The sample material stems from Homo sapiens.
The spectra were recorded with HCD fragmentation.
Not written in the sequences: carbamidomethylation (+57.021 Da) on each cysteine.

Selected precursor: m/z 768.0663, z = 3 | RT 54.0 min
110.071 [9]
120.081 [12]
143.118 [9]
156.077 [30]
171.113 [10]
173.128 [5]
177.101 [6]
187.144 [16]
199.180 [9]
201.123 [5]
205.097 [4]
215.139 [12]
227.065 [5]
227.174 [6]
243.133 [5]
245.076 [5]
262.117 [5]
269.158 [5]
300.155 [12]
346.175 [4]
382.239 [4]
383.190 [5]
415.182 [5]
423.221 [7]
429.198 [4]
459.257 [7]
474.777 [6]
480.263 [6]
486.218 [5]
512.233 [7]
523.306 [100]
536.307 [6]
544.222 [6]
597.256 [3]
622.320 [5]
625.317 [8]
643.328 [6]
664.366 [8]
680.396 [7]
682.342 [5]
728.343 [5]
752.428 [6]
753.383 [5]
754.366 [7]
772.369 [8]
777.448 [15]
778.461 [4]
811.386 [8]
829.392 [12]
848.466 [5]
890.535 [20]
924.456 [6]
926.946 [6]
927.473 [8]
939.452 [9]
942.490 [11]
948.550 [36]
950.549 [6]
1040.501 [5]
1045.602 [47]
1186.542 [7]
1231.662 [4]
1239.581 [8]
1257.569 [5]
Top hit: TLEEGLEGLEDAPPVELQLLH
Reliability: confident, 99%
Mods: none
Elemental formula: C102H164N24O36
Calculated mass: 2301.1740 Da
Precursor error: +1.3 ppm
Intensity explained: 72%
Backbone bonds with an ion: 12 of 20
Source protein: Fanconi anemia group E protein (FANCE, Q9HB96)
Position in protein: 297-317
Measured neutral mass: 2301.177 Da
Order not fixed by the main ion series: T1-L2, E3-L6, L9-E10, P14-V15, E16-Q18
Peak annotations: 156.077 y1, 269.158 y2, 382.239 y3, 752.428 y6, 948.550 y8, 474.777 y8^2, 1045.602 y9, 523.306 y9^2, 1231.662 y11, 215.139 b2, 643.328 b6, 772.369 b7, 829.392 b8, 1186.542 b11, 1257.569 b12, 512.233 b5-H2O, 625.317 b6-H2O, 754.366 b7-H2O, 811.386 b8-H2O, 924.456 b9-H2O, 1239.581 b12-H2O, 187.144 a2, 143.118 int(GL-CO), 171.113 int(GL), 199.180 int(LL-CO), 227.065 int(ED-H2O), 227.174 int(LL), 243.133 int(LE), 245.076 int(ED), 300.155 int(EGL), 415.182 int(GLED), 423.221 int(PPVE), 429.198 int(LEEG), 536.307 int(PPVEL), 664.366 int(PPVELQ), 680.396 int(PVELQL), 110.071 imm. H